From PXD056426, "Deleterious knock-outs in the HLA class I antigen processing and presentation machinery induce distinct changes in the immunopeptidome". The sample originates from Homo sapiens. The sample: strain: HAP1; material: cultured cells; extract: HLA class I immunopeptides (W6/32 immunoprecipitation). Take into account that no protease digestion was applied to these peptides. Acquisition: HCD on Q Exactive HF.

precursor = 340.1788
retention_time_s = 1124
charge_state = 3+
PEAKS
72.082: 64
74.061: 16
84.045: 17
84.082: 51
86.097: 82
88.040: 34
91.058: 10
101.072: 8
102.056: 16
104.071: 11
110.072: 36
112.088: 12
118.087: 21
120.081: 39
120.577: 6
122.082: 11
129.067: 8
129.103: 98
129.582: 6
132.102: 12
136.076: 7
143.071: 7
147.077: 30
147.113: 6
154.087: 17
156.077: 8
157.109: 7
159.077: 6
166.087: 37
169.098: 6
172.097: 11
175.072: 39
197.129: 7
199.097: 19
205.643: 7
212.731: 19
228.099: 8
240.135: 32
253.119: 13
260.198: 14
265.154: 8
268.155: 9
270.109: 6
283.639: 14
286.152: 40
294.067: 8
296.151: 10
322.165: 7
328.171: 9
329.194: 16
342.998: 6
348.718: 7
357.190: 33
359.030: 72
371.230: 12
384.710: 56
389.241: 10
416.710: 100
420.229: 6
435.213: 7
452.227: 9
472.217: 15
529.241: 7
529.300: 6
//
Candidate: READGTEKL
Probability: 99%
Chemical formula: C41H71N13O17; Precursor mass error: +5.4 ppm; Bonds covered: 7 of 8; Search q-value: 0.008; Protein match: Sacsin (SACS, Q9NZJ4); Position in protein: 321-329; Protein's organism: Homo sapiens; Order not fixed by the main ion series: R1-E2
Ions assigned:
y1	132.102
y2	260.198
y3	389.241
b2	286.152
b3	357.190
b4	472.217
b5	529.241
y3-H2O	371.230
y5-H2O	529.300
y5-H2O++	265.154
b4-NH3++	228.099
b8-H2O++	435.213
a3	329.194
imm T	74.061
imm E-H2O	84.045
imm K-NH3	84.082
imm L/I	86.097
imm D	88.040
imm E	102.056
imm R-NH3	112.088